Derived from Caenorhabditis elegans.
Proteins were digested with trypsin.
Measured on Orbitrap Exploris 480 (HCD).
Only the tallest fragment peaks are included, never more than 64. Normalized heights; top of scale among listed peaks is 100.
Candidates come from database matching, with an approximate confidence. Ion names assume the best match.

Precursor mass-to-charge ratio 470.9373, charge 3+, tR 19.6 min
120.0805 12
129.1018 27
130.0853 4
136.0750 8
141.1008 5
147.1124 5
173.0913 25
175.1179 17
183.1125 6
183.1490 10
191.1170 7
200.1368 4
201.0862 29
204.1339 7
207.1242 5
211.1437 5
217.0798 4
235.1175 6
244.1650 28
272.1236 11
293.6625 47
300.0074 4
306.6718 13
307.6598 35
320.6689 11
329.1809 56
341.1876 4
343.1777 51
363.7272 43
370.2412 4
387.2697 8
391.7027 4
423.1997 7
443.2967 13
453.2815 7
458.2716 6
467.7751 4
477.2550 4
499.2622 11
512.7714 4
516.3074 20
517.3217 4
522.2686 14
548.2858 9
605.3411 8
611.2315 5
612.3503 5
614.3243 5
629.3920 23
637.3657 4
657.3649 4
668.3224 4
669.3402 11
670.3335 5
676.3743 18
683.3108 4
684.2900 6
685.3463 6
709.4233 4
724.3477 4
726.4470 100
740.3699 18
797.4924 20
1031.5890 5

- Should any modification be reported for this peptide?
  None.

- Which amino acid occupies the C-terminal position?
  Arginine (R).

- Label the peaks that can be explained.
  175.1179: y1 | 183.1490: PL-CO internal | 207.1242: PH-CO internal | 211.1437: PL internal | 235.1175: PH internal | 307.6598: b5^2+ | 343.1777: b6^2+ | 363.7272: y6^2+ | 370.2412: y3-NH3 | 387.2697: y3 | 391.7027: b7^2+ | 467.7751: y8^2+ | 477.2550: b4 | 512.7714: b9^2+ | 516.3074: y4 | 614.3243: b5 | 629.3920: y5 | 637.3657: y11^2+ | 668.3224: b6-NH3 | 685.3463: b6 | 709.4233: y6-NH3 | 726.4470: y6 | 797.4924: y7 | 1031.5890: y9

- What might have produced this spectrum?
  HKNPHAPLEVLR
How sure: 0.99

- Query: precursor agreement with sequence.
  Referenced to the computed m/z of 470.9370, the error is +0.6 ppm.

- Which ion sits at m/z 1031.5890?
  The peak at m/z 1031.5890 is the ion y9, which here means the last 9 residues (PHAPLEVLR), charge 1+.

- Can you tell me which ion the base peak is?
  The ion y6 accounts for m/z 726.4470: the last 6 residues (PLEVLR), charge 1+.

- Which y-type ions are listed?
  y1, y3, y4, y5, y6, y7, y8, y9 and y11.